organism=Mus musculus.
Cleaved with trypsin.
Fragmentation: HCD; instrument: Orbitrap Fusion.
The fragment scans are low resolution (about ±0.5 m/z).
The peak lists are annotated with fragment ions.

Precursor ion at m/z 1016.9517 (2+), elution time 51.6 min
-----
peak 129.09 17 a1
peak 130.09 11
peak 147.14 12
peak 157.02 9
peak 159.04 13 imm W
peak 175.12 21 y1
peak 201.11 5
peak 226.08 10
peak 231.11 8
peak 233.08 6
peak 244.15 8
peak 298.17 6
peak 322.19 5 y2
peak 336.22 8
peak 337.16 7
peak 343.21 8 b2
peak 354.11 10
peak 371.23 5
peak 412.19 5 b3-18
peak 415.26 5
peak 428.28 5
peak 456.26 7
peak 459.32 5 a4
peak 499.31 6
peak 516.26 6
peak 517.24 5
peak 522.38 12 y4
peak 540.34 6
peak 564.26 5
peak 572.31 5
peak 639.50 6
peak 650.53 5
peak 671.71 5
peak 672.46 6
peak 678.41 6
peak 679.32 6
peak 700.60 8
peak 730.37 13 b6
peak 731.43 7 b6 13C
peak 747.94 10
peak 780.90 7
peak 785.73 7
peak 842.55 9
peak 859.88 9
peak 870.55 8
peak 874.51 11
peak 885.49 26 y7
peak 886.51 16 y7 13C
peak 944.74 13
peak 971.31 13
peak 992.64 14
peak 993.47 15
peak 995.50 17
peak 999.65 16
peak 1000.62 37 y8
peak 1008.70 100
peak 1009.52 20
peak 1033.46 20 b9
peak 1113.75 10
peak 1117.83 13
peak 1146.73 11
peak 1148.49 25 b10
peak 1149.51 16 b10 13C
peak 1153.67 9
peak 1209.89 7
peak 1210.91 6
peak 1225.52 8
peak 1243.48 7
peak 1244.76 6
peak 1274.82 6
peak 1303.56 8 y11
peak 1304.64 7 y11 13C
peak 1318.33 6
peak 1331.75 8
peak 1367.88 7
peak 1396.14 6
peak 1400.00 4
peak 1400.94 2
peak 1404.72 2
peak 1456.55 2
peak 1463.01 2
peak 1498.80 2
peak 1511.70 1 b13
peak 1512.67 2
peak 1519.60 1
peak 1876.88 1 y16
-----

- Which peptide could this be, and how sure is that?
  RWSGNESTDDFSELSFR
Confidence in the match: confident
Other candidates: none

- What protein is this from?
  Leucine-rich repeat and calponin homology domain-containing protein 4 (Lrch4, Q921G6), residues 311 to 327 (other genes whose proteins hold it: 1).

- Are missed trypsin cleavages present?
  1, on the C-terminal side of R1.